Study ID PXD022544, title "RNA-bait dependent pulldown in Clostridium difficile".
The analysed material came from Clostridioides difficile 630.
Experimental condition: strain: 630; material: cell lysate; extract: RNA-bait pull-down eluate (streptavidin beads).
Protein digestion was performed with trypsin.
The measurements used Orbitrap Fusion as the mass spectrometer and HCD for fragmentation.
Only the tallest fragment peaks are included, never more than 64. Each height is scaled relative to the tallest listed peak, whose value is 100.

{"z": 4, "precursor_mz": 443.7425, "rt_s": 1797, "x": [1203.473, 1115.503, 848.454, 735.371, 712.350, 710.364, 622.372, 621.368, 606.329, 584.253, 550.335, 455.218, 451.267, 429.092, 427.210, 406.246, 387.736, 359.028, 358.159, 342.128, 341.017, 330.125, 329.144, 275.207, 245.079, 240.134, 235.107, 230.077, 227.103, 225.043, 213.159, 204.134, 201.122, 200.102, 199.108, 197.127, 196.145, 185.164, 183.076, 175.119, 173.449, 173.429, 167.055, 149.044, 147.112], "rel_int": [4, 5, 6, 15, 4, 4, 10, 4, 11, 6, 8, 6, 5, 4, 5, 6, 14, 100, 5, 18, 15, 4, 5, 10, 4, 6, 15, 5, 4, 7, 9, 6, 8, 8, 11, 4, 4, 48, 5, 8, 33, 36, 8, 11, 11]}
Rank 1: LVPEDLEKIEAEMKK
Conf.: 0.99
Modifications: none
Chemical formula: C78H134N18O26S
Theoretical neutral mass: 1770.9437 Da
Explained intensity: 28%
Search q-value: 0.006
Protein: Threonine--tRNA ligase (thrS, Q189B8)
Order not fixed by the main ion series: L1-V2, P3-K8, A11-E12
Interpreted peaks: y1 147.11; a2 185.16; b2 213.16; y2 275.21; internal PED 342.13; internal EDL 358.16; y3 406.25; internal PEDLE 584.25; y5 606.33; internal PEDLEK 712.35; y6 735.37; y7 848.45